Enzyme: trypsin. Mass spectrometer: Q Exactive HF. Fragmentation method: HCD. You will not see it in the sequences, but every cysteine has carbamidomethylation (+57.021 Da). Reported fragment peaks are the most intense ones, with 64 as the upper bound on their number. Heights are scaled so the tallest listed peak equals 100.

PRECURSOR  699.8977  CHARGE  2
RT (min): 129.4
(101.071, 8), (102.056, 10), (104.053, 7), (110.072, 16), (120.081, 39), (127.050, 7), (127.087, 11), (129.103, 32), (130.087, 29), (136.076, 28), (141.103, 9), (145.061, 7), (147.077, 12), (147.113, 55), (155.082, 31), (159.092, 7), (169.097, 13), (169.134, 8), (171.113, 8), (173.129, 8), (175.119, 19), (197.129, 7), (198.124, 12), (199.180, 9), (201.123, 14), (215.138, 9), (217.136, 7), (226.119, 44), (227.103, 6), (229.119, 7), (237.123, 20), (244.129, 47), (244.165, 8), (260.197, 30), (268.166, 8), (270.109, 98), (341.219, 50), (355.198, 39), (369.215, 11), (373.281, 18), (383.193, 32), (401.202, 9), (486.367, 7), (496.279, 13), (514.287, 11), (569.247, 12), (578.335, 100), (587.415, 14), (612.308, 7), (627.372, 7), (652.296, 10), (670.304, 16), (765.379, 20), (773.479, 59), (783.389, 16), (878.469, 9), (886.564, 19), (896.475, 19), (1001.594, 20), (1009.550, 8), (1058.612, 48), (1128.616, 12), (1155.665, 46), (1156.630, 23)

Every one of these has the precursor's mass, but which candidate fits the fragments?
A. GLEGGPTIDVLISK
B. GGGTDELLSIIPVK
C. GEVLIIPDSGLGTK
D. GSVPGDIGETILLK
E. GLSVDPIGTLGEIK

GSVPGDIGETILLK, listed as D. A count of matched b and y ions gives 3 for A, 1 for B, 1 for C, 13 for D and 3 for E.

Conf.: confident
Labelled peaks: 578.335 (y11^2), 270.109 (int. PGD), 773.479 (y7), 147.113 (y1), 1058.612 (y10), 244.129 (b3), 1155.665 (y11), 226.119 (b3-H2O), 383.193 (int. PGDI), 129.103 (y1-H2O), 155.082 (int. PG), 260.197 (y2), 130.087 (y1-NH3), 1001.594 (y9), 886.564 (y8), 373.281 (y3), 201.123 (int. DI-CO), 587.415 (y5), 127.087 (int. PG-CO), 102.056 (E immonium), 401.202 (int. IGET), 215.138 (int. TI), 171.113 (int. IG), 169.134 (int. VP-CO), 145.061 (b2), 197.129 (int. VP), 486.367 (y4), 127.050 (b2-H2O), 229.119 (int. DI)